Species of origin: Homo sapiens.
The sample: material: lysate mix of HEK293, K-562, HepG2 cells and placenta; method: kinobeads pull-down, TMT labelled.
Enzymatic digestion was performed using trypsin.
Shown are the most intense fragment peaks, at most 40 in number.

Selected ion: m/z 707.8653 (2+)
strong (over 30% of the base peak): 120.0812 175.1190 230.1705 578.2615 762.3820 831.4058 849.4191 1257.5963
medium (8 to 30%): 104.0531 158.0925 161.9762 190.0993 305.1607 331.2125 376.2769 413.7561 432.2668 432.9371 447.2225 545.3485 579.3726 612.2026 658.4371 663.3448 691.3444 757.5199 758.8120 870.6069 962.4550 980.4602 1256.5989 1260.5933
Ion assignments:
175.1190 → y1+ +R
447.2225 → b2+ +(+229.16)-GC(+57.02)
578.2615 → b3+ +M
691.3444 → b4+ +L
762.3820 → b5+ +A
849.4191 → b6+ +S
980.4602 → b7+ +M
158.0925 → y1-NH3+
305.1607 → y2-NH3+
831.4058 → b6-H2O+
962.4550 → b7-H2O+
104.0531 → imm M
120.0812 → imm F
230.1705 → whole tag
Rank 1: (+229.16)-GC(+57.02)MLASMIFR [confident]
Mods: a TMT 6/10/11-plex tag on the N-terminus and carbamidomethylation on C2
Formula: C58[13C]4H104N15[15N]O15S3
Calculated monoisotopic mass: 1413.7134 Da
Precursor error: +1.9 ppm
Cleavage: one end was not made by the enzyme
Stretches of unproven order: G1-C2, I8-F9